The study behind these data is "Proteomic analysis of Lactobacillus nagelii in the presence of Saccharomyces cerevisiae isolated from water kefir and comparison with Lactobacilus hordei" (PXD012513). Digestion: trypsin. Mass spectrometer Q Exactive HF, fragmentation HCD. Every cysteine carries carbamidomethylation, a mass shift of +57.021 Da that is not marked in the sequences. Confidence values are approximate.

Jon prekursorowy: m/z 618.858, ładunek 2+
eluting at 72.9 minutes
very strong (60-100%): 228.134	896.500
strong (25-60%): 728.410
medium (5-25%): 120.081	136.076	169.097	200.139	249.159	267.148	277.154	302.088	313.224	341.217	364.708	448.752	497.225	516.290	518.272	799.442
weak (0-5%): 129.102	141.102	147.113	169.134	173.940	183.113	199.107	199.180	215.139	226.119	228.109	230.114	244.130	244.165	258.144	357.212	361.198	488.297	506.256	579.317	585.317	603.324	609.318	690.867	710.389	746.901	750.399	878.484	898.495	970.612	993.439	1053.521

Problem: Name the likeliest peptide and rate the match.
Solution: GGLIPAPIHSFK
Reliability: 0.99
Lower-ranked matches: none in contention

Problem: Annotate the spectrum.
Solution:
mz,ion
147.113,y1 +K
518.272,y4 +HSF
728.410,y6 +PI
364.708,y6++
799.442,y7 +A
896.500,y8 +P
448.752,y8++
228.134,b3 +GGL
341.217,b4 +I
129.102,y1-H2O
277.154,y2-NH3
878.484,y8-H2O
200.139,a3
313.224,a4
141.102,internal PA-CO
169.097,internal PA
516.290,internal PAPIH
603.324,internal PAPIHS
120.081,immonium F

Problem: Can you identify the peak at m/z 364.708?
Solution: m/z 364.708 is due to y6++, that is, the last 6 residues (PIHSFK), charge 2+.

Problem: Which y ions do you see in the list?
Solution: y1, y4, y6, y7 and y8.